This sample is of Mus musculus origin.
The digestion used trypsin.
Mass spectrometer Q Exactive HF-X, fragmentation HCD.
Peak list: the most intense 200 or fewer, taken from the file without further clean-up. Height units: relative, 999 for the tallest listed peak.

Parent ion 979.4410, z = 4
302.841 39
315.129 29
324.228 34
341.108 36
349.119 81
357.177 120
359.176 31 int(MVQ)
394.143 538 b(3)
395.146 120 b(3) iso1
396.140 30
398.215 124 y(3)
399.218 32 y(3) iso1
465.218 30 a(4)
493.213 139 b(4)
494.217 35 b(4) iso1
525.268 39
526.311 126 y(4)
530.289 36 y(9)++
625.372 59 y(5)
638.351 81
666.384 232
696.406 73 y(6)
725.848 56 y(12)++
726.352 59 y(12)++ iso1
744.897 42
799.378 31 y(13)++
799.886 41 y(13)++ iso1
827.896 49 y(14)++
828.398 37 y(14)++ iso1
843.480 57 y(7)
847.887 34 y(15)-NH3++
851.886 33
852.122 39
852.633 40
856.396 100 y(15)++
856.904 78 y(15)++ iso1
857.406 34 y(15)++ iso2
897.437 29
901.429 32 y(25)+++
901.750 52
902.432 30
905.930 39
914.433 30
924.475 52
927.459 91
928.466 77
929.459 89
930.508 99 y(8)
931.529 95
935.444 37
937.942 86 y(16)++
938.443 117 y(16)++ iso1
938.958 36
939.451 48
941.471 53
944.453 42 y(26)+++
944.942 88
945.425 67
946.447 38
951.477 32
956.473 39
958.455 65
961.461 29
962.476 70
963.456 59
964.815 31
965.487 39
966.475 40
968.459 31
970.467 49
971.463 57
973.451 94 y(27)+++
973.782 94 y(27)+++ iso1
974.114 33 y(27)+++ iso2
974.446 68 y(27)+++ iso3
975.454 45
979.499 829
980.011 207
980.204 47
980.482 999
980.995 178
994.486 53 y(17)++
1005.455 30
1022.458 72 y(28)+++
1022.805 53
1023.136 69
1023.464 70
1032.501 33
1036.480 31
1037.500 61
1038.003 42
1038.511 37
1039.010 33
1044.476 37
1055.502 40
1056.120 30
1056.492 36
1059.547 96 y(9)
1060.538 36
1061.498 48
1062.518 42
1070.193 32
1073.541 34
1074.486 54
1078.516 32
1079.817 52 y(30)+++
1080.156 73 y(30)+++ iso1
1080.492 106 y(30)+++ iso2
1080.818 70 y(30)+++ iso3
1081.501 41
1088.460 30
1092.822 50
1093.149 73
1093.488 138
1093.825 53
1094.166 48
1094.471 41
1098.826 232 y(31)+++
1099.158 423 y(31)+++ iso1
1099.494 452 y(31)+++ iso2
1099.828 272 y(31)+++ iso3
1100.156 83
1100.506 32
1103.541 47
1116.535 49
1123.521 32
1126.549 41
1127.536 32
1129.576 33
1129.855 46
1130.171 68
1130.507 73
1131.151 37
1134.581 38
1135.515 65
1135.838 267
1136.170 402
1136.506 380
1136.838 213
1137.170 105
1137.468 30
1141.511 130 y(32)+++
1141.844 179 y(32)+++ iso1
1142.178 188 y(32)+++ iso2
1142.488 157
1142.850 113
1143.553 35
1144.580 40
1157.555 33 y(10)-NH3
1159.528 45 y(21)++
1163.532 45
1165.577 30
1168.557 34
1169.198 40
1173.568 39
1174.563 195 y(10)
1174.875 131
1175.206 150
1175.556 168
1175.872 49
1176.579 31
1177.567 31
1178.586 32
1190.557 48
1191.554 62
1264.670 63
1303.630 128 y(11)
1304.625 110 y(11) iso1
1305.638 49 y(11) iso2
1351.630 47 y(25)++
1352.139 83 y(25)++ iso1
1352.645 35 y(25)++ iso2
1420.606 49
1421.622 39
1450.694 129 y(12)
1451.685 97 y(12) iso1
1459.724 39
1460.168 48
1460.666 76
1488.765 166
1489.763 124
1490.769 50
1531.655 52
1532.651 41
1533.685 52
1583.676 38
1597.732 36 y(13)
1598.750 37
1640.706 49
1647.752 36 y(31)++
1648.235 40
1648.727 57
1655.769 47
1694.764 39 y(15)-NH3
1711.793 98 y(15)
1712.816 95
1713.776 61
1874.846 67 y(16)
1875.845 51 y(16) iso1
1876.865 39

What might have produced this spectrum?
DFMVQGGDFSEGNGRGGESIYGGFFEDESFAVKHNK, confident